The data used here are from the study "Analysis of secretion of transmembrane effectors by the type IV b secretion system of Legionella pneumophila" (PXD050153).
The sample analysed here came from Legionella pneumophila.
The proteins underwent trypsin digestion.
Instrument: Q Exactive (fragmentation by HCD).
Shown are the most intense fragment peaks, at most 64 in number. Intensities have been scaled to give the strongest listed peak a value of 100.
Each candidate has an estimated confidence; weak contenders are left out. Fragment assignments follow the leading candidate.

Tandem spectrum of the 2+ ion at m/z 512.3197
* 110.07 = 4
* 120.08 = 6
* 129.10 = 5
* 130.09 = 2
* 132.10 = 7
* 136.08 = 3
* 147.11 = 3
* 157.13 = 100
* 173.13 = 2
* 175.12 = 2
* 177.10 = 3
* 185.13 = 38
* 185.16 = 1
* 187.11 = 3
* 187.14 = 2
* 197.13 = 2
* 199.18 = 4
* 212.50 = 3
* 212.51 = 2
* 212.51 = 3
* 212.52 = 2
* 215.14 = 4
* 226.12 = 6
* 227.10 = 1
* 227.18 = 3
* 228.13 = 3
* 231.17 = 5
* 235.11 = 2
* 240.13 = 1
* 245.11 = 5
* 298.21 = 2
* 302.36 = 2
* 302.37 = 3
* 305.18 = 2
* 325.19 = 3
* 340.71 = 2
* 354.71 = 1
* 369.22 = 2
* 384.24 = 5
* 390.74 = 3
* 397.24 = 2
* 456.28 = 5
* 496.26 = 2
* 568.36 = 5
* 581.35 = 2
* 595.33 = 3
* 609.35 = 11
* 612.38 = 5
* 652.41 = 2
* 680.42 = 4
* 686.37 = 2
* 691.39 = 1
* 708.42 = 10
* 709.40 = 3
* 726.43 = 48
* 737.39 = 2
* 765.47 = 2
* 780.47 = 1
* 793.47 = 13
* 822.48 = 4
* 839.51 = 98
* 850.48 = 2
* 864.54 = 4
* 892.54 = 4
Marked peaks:
y1	132.10
a2	157.13
b2	185.13
internal II-CO	199.18
internal PQ	226.12
internal II	227.18
internal IN	228.13
y2	231.17
b3	298.21
internal PQV	325.19
internal INR	384.24
b7^2+	397.24
y4	456.28
internal NRPQ	496.26
b5	568.36
y5	612.38
y6-NH3	709.40
y6	726.43
a7	765.47
b7	793.47
y7-NH3	822.48
y7	839.51
a8	864.54
b8	892.54
Best match: AIINRPQVL
Certainty: 99%
Modified residues: none
Theoretical neutral mass: 1022.6237 Da
Share of listed intensity explained: 76%
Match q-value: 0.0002
Protein match: Spermidine/putrescine import ATP-binding protein PotA (potA, Q5ZWE4)
Location: 149-157
Measured neutral mass: 1022.625 Da
Residues whose order the peaks leave open: A1-I2, P6-Q7